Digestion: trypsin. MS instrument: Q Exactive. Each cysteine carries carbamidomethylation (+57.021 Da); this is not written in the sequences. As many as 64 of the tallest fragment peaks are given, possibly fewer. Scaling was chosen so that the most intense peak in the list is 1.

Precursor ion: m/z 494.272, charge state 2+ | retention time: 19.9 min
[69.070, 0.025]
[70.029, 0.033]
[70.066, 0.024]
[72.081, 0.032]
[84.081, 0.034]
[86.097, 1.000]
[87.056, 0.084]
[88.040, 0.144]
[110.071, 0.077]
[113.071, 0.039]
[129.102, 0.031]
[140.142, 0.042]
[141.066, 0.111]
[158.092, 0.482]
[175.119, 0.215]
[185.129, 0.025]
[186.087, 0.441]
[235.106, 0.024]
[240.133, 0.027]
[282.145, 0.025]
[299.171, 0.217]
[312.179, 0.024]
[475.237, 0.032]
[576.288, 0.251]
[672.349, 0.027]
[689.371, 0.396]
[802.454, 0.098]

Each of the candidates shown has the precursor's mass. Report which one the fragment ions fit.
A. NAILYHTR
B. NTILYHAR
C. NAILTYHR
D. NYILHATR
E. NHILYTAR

Final answer: C, NAILTYHR. Matches (b and y ions) = 6 for A, 1 for B, 8 for C, 1 for D and 2 for E.

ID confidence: firm
Labelled peaks: y1 = 175.119, y2 = 312.179, y3 = 475.237, y4 = 576.288, y5 = 689.371, y6 = 802.454, b2 = 186.087, b3 = 299.171, y5-NH3 = 672.349, b3-NH3 = 282.145, a1 = 87.056, a2 = 158.092, internal AI = 185.129, L/I immonium = 86.097, H immonium = 110.071